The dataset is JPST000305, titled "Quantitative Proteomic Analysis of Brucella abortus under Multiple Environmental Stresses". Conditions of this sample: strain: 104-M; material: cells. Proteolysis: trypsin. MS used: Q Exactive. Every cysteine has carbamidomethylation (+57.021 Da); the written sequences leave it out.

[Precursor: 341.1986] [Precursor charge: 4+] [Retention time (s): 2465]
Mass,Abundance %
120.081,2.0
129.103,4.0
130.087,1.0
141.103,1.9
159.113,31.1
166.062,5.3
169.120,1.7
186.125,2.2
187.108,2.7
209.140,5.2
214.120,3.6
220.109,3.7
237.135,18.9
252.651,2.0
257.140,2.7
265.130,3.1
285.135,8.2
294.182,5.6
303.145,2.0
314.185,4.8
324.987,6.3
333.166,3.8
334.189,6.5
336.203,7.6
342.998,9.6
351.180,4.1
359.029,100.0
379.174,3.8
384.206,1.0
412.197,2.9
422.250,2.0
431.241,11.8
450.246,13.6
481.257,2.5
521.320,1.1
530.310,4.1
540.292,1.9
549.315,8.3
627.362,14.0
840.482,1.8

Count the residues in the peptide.
12 residues long.

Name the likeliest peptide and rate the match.
SVVHVNVPVHFK
How sure: 99%
Not ruled out: none

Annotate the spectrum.
a2 at 159.113 | y5 at 627.362 | internal VHVN at 450.246 | y3 at 431.241 | internal VVH at 336.203 | internal PVH at 334.189 | y2 at 294.182 | y5++ at 314.185 | y4 at 530.310 | internal HVN at 351.180 | y1-H2O at 129.103 | b2 at 187.108 | internal PVHF at 481.257 | imm(F) at 120.081 | b5-H2O++ at 252.651 | y7 at 840.482 | y1-NH3 at 130.087 | internal VHF at 384.206

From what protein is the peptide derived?
Large ribosomal subunit protein bL25 (rplY, Q57BY2), residues 101 to 112.